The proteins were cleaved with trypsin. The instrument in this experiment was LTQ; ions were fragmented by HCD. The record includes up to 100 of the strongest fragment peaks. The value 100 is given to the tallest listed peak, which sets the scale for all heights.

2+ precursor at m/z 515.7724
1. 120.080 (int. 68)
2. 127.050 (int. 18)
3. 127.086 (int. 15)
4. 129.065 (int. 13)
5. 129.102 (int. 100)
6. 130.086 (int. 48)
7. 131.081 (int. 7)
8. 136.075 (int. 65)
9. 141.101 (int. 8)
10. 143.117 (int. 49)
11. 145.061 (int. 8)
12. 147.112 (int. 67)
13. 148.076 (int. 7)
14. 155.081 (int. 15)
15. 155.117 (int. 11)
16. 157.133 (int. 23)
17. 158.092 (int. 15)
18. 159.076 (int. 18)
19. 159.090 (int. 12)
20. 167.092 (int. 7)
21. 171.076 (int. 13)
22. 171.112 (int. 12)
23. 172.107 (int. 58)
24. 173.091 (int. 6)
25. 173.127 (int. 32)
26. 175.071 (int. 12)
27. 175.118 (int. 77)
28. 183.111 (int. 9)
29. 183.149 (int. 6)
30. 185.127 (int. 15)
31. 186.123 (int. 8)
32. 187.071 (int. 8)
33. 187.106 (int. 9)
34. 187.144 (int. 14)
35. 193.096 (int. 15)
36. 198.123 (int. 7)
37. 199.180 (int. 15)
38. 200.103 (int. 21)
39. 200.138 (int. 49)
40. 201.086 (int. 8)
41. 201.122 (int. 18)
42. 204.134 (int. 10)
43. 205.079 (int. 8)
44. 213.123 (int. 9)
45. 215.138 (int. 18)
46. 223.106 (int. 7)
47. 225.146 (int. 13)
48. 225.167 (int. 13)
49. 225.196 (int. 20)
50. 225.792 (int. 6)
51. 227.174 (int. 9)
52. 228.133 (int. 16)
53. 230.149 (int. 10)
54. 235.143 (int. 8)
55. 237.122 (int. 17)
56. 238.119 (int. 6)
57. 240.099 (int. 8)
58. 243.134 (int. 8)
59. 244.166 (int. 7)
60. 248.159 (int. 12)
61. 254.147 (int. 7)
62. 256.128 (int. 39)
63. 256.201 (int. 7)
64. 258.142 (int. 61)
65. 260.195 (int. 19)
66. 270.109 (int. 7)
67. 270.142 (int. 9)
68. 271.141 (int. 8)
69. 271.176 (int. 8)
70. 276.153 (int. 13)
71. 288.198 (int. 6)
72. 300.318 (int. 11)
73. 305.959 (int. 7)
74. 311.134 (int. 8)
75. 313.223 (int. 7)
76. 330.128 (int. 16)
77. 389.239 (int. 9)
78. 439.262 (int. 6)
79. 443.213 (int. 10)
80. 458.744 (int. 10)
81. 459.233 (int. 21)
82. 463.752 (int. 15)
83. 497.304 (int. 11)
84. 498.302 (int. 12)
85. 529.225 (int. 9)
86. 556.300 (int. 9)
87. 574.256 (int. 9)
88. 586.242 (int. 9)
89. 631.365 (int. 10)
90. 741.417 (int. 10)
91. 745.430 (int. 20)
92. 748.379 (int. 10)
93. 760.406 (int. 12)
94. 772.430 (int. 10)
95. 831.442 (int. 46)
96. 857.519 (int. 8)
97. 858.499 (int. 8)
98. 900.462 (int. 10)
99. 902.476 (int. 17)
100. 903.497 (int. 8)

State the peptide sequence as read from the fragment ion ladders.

Charge 2+ and m/z 515.7724 put the neutral mass of the precursor at 1029.530 Da.

Reading from the C-terminal end, the y series starts at water plus a proton (19.018):
y1 147.112: +128.094 = K
y2 276.153: +129.041 = E
y3 389.239: +113.086 = L/I
y5 631.365: +242.126 = tentatively E + L/I, or K + N, order unknown
y6 760.406: +129.041 = E
y7 831.442: +71.036 = A
y8 902.476: +71.034 = A
Last y ion to MH+: 128.06 = A with the terminal +57.02

The b series goes from the N-terminus, and its starting value is a proton (1.007):
b1 129.065: +128.058 = A with the terminal +57.02
b2 200.103: +71.038 = A
b3 271.141: +71.038 = A
b5 529.225: +258.084 = perhaps E + E

The complement of y 631.365 lies 129.05 from b 529.225: E
The complement of y 389.239 lies 113.08 from b 529.225: L/I

The assignment is [Carbamidomethyl]-AAAEELLEK, and calculation gives its mass as 1029.534 Da. The ladders do not distinguish L from I.

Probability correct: 0.90
Marked peaks: 129.102 y1-H2O; 147.112 y1; 258.142 y2-H2O; 172.107 a2; 130.086 y1-NH3; 831.442 y7; 200.103 b2; 902.476 y8; 330.128 internal AEE; 129.065 b1; 276.153 y2; 760.406 y6; 443.213 internal AEEL; 631.365 y5; 389.239 y3; 529.225 b5; 271.141 b3